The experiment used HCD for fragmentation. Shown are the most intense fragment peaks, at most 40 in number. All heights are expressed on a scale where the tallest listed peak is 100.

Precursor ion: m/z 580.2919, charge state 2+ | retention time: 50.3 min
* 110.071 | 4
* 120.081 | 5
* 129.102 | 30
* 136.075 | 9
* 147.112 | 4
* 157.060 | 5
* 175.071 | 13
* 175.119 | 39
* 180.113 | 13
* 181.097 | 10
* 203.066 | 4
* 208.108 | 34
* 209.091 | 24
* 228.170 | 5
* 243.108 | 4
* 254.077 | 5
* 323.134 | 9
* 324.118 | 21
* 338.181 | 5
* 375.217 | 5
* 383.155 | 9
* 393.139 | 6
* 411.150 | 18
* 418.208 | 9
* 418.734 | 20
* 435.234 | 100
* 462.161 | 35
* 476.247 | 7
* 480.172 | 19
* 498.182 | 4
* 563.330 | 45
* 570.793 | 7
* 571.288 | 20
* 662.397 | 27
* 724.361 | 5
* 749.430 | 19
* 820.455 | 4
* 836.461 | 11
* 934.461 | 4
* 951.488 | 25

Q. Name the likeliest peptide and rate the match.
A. [-17.0265]-QPDSSVKPYR (confidence 99%)

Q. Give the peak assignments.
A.
136.075,imm(Y)
157.060,internal-SS-H2O
175.071,internal-SS
175.119,y1
181.097,a2
203.066,internal-DS
209.091,b2
228.170,internal-VK
324.118,b3
338.181,y2
375.217,y6 2+
383.155,a4
393.139,b4-H2O
411.150,b4
418.208,y3-NH3
418.734,y7 2+
435.234,y3
476.247,y8 2+
480.172,b5-H2O
498.182,b5
563.330,y4
571.288,precursor-H2O 2+
662.397,y5
749.430,y6
836.461,y7
934.461,y8-NH3
951.488,y8

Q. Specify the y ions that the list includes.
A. y1, y2, y3, y4, y5, y6, y7 and y8.

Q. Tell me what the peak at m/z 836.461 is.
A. The signal at m/z 836.461 corresponds to y7, namely the last 7 residues (SSVKPYR), charge 1+.

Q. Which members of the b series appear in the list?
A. b2, b3, b4 and b5.

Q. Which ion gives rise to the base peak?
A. m/z 435.234: y3, the last 3 residues (PYR), charge 1+.